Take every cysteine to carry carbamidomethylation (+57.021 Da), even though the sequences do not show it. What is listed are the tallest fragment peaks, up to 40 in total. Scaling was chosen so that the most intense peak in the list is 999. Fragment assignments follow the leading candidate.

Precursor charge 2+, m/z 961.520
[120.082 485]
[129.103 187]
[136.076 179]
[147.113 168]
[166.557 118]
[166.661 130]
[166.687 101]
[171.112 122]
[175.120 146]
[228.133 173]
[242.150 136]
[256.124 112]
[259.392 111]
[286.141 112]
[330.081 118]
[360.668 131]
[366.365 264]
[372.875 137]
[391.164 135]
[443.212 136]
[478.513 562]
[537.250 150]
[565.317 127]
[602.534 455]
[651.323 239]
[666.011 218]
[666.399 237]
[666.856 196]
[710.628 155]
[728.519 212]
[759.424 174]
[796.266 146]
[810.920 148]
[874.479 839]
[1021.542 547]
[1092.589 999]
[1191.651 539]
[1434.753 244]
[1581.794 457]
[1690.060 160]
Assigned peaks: 175.120 [y1 +R], 874.479 [y7], 1021.542 [y8 +F], 1092.589 [y9 +A], 1191.651 [y10 +V], 1434.753 [y12 +N(deam)Q], 1581.794 [y13 +F], 171.112 [b2 +LG], 242.150 [b3 +A], 759.424 [y6-H2O], 228.133 [internal QV], 391.164 [internal FN(deam)Q], 120.082 [imm F], 136.076 [imm Y]
Best match: LGAVFN(deam)QVAFPLQYTPR
Estimated confidence: 70%
Next best: LGAVFNQ(deam)VAFPLQYTPR (30%)
Localization is not certain.
Taxon: Homo sapiens

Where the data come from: The analysed material came from Homo sapiens. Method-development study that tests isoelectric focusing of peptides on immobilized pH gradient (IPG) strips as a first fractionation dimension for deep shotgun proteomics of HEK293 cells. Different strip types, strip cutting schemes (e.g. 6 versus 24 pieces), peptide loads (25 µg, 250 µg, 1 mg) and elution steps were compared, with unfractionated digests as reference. The sample: run type: fraction series; strain: HEK293; material: cells; dose: 25 µg peptide; fraction: 03. The digestion used trypsin. MS2 fragmentation method: HCD.